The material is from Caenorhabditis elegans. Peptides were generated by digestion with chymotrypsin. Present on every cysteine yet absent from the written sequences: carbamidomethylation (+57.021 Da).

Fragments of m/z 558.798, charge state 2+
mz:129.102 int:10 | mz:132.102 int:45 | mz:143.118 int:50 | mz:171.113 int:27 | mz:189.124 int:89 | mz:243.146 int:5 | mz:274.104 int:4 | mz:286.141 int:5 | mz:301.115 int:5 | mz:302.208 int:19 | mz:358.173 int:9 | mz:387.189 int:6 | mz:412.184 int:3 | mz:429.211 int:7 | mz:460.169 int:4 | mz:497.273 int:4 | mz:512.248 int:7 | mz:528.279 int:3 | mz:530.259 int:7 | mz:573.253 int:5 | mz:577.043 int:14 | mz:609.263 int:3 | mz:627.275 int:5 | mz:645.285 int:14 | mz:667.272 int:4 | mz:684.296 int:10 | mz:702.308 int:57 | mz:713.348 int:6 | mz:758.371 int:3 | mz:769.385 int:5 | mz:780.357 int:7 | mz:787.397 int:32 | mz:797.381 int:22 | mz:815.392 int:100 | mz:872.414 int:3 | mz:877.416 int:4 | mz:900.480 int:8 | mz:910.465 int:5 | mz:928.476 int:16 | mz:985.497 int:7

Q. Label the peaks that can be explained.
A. 132.10: y1 +L; 189.12: y2 +G; 302.21: y3 +L; 243.15: b2 +KN; 358.17: b3 +D; 429.21: b4 +A; 530.26: b5 +T; 645.29: b6 +D; 702.31: b7 +G; 815.39: b8 +I; 928.48: b9 +L; 985.50: b10 +G; 171.11: y2-H2O; 412.18: b4-NH3; 512.25: b5-H2O; 627.28: b6-H2O; 684.30: b7-H2O; 797.38: b8-H2O; 910.47: b9-H2O; 787.40: a8; 900.48: a9; 274.10: internal TDG; 286.14: internal DGI; 301.12: internal NDA; 387.19: internal TDGI

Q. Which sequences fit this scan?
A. KNDATDGILGL (confidence 0.99)

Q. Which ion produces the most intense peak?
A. You are looking at b8 at m/z 815.392, which corresponds to the first 8 residues (KNDATDGI), charge 1+.

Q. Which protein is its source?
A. Aspartic protease 6 (asp-6, O01530), residues 173 to 183.